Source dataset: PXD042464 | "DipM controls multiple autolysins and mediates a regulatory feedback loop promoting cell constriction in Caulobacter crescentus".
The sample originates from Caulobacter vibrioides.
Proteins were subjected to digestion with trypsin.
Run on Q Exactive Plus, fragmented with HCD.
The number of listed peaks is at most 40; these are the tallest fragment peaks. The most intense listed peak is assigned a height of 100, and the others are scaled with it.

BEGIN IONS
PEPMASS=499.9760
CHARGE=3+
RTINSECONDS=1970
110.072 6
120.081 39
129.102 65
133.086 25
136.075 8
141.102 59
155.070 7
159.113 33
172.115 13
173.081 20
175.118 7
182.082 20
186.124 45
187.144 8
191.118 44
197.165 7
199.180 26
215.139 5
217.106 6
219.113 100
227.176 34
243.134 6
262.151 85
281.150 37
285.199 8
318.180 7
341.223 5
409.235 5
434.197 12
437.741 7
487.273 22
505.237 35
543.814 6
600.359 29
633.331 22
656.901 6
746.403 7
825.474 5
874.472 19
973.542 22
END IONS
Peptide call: [Carbamidomethyl]-KLLIVGALKAGDSR, 0.80; or K[Carbamidomethyl]LLIVGALKAGDSR, 0.10
Localization is not certain.
Measured neutral mass: 1496.906 Da
Assignments under the best match: 141.102 = b2-H2O++ | 175.118 = y1 | 186.124 = b1 | 199.180 = internal LL-CO | 227.176 = internal LL | 262.151 = y2 | 409.235 = y8++ | 434.197 = y4 | 437.741 = y9++ | 487.273 = y10++ | 505.237 = y5 | 543.814 = y11++ | 600.359 = y12++ | 633.331 = y6 | 656.901 = y13++ | 874.472 = y9 | 973.542 = y10